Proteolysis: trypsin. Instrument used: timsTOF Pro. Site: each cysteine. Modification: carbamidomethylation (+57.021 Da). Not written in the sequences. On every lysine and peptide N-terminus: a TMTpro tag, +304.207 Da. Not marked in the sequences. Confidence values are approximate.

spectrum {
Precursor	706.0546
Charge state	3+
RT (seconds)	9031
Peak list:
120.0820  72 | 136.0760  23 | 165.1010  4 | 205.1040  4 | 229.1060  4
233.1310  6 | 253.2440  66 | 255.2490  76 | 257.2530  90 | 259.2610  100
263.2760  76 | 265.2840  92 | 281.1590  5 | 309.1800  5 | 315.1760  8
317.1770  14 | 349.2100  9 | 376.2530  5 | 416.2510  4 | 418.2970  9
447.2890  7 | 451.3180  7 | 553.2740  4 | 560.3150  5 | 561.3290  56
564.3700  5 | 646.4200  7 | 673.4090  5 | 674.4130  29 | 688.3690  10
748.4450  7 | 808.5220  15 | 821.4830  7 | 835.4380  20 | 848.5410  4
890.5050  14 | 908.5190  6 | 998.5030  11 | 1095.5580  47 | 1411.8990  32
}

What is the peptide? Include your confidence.
AANIFSIPYFQQTGVR [firm]

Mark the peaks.
120.0820 F immonium; 561.3290 b3; 1095.5580 y9; 674.4130 b4; 136.0760 Y immonium; 835.4380 y7; 890.5050 b6-18; 998.5030 y8; 688.3690 y6; 821.4830 b5; 447.2890 b2; 646.4200 a4; 908.5190 b6; 376.2530 b1; 560.3150 y5

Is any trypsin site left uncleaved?
Count: 0.

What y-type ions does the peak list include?
y5, y6, y7, y8 and y9.